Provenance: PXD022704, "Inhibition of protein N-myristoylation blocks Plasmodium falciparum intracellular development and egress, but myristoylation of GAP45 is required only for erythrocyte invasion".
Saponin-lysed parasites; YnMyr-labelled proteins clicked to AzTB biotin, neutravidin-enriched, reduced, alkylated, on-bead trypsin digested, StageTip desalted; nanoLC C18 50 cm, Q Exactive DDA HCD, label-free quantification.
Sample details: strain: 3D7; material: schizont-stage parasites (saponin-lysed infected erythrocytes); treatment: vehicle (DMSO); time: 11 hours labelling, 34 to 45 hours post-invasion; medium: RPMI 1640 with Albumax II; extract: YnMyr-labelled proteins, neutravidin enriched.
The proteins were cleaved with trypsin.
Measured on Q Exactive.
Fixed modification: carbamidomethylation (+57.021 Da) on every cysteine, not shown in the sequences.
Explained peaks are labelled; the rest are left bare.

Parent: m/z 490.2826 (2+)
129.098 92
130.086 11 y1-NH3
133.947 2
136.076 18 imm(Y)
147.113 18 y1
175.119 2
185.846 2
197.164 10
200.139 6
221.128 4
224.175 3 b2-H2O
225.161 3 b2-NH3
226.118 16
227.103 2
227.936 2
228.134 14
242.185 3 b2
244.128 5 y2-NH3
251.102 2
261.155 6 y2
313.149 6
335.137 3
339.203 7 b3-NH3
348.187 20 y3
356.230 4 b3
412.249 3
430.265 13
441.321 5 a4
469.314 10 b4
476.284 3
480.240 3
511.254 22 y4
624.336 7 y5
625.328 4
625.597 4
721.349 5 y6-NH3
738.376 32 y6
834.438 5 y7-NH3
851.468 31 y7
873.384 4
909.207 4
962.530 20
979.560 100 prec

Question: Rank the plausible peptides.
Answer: KLNIYSNK
Match confidence: 99%

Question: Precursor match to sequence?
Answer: The theoretical value, m/z 490.2822, yields a relative error of +0.8 ppm.

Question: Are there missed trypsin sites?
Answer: The chain stayed uncut after K1, which makes 1.

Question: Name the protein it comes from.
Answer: Phosphoinositide phosphatase SAC1 (PF3D7_1354200, Q8IDF9), residues 263 to 270 (other genes whose proteins hold it: 1).